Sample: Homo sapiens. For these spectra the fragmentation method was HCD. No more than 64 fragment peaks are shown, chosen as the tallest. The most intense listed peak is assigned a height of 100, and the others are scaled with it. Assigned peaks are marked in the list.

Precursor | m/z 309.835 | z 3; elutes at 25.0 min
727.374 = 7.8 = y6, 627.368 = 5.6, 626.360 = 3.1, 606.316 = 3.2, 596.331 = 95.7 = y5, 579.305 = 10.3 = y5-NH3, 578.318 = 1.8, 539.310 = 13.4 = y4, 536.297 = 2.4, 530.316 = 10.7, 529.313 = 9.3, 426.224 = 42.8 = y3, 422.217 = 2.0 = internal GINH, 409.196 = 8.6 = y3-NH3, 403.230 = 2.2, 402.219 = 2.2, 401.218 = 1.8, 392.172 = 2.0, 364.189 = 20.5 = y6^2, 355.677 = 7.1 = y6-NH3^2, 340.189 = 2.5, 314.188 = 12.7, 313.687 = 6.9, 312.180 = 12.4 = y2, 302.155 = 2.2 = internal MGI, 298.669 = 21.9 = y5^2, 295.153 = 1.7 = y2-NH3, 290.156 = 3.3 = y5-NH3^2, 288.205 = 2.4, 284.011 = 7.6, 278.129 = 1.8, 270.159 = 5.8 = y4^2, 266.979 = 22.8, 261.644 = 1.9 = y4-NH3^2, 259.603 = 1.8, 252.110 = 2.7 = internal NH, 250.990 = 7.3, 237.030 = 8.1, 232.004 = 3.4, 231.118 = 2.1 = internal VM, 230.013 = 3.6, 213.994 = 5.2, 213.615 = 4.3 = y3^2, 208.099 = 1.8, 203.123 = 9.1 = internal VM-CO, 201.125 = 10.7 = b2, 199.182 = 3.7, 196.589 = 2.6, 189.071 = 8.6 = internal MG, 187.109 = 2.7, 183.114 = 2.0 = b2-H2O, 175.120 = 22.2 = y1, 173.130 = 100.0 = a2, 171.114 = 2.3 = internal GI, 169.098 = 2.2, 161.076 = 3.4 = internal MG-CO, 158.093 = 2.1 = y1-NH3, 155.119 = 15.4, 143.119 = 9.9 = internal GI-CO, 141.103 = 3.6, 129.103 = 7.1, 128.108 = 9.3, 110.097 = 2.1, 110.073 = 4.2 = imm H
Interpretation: TVMGINHR
Certainty: 0.99
Lower-ranked matches: none
Calculated monoisotopic mass: 926.4756 Da | Bonds covered: 6 of 7